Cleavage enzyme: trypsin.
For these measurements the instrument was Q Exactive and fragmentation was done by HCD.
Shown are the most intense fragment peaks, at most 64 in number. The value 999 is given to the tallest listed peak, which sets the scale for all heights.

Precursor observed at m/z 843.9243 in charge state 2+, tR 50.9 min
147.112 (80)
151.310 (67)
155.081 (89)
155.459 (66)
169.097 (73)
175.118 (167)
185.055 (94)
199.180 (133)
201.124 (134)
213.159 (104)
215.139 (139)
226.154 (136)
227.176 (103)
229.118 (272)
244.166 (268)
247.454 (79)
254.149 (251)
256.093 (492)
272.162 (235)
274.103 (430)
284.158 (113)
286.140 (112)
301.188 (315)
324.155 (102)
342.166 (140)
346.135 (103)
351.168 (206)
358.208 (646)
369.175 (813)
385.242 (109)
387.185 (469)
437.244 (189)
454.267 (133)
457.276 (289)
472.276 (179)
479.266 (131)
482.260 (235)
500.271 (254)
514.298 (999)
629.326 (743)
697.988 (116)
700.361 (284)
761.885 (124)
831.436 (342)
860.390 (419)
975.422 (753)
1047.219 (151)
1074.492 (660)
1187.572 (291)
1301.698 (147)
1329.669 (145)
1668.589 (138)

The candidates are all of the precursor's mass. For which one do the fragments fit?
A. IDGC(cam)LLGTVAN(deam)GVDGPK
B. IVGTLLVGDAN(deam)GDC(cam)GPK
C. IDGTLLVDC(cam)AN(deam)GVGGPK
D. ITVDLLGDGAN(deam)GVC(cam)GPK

C: IDGTLLVDC(cam)AN(deam)GVGGPK. Matches (b and y ions) = 5 for A, 4 for B, 16 for C and 6 for D.

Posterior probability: 0.99
Peak identities: 514.298 y6, 369.175 b4-H2O, 975.422 y10, 629.326 y7, 1074.492 y11, 358.208 y4, 256.093 int DGT-H2O, 387.185 b4, 274.103 int DGT, 860.390 y9, 301.188 y3, 1187.572 y12, 457.276 y5, 700.361 y8, 229.118 b2, 244.166 y2, 500.271 b5, 254.149 int GTL-H2O, 272.162 int GTL, 482.260 b5-H2O, 472.276 a5, 215.139 int TL, 226.154 y2-H2O, 201.124 a2, 199.180 int LL-CO, 284.158 y3-NH3, 286.140 b3, 385.242 int GTLL, 213.159 int LV, 227.176 int LL, 155.081 int GP, 147.112 y1